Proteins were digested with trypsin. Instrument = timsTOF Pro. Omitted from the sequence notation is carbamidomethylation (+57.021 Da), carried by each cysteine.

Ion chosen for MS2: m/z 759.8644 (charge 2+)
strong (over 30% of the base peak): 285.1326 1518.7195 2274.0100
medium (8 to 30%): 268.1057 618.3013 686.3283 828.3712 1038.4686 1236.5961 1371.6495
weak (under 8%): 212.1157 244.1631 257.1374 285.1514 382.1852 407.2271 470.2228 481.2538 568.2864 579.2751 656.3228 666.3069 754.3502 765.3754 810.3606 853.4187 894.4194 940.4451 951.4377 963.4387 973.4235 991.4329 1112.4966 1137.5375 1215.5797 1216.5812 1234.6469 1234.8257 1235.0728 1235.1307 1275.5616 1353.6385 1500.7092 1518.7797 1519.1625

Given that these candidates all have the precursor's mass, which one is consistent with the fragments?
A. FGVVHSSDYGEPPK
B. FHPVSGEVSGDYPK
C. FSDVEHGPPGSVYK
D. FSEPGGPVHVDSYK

Chosen: B (FHPVSGEVSGDYPK). b and y ions matched in the spectrum: 5 for A, 20 for B, 2 for C and 2 for D.

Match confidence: near certain, 99%
Peak labels:
244.1631  y2+
407.2271  y3+
579.2751  y5+
666.3069  y6+
765.3754  y7+
894.4194  y8+
951.4377  y9+
1038.4686  y10+
1137.5375  y11+
1371.6495  y13+
686.3283  y13++
285.1326  b2+
382.1852  b3+
481.2538  b4+
568.2864  b5+
754.3502  b7+
853.4187  b8+
940.4451  b9+
1112.4966  b11+
1275.5616  b12+
1216.5812  y12-H2O+
1353.6385  y13-H2O+
257.1374  a2+
1518.7195  precursor+
470.2228  int. PVSGE